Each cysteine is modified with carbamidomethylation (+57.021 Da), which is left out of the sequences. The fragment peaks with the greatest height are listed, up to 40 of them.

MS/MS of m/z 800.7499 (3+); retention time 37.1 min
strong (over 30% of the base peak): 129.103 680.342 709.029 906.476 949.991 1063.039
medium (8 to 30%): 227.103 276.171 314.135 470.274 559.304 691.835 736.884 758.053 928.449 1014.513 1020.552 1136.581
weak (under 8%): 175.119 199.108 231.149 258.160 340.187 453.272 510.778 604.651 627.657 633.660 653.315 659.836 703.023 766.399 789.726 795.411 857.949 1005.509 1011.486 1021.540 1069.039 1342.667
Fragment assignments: y1 at 175.119, y4 at 470.274, y14++ at 680.342, y15++ at 736.884, y17++ at 857.949, y18++ at 906.476, y19++ at 949.991, y21+++ at 709.029, y22++ at 1136.581, y22+++ at 758.053, b2 at 276.171, b20++ at 1014.513, b21++ at 1063.039, y14-NH3 at 1342.667, b2-H2O at 258.160, b20-H2O++ at 1005.509, int. PT at 199.108, int. PE at 227.103, int. PES at 314.135, int. PLE at 340.187, int. PLEI at 453.272, int. PESPLE at 653.315
Putative peptide: KFPESPLEIPAYGGGSGSRPPTR [firm, 99%]
Modified residues: none | Precursor error: +1.9 ppm | Share of listed intensity explained: 74% | Bonds covered: 11 of 22 | Residues the ladder does not order: P3-E4, L7-E8, P10-R19

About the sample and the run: The sample: run type: standard. Fragmentation = HCD. Material: synthetic peptides.